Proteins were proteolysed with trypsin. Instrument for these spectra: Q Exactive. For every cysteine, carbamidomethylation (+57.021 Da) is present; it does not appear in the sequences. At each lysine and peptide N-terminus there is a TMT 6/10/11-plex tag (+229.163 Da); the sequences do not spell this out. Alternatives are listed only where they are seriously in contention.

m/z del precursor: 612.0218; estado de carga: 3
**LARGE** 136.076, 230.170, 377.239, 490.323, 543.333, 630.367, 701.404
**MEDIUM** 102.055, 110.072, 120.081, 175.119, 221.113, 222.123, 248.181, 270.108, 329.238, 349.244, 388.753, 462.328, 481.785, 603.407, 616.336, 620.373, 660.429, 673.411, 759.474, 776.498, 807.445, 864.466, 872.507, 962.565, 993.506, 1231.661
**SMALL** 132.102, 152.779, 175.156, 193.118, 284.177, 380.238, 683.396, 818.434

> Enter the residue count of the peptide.
Residue count: 12.

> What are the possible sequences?
FLIGPDGEPFKR, 0.99

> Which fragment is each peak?
Imm-E at 102.055, Imm-F at 120.081, y1 at 175.119, intact tag at 230.170, GPD internal at 270.108, a1 at 349.244, b1 at 377.239, y4-NH3 2+ at 380.238, y4 2+ at 388.753, a2 at 462.328, y6 2+ at 481.785, b2 at 490.323, b3 at 603.407, y9 2+ at 616.336, b4 at 660.429, y4-NH3 at 759.474, y4 at 776.498, b6 at 872.507, y6 at 962.565, y9 at 1231.661

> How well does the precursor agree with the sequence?
The calculated m/z comes out at 612.0258, for an error of -6.5 ppm.

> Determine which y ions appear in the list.
y1, y4, y6 and y9.

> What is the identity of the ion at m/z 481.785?
m/z 481.785 represents y6 2+, namely the last 6 residues (GEPFKR), charge 2+.

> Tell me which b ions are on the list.
b1, b2, b3, b4 and b6.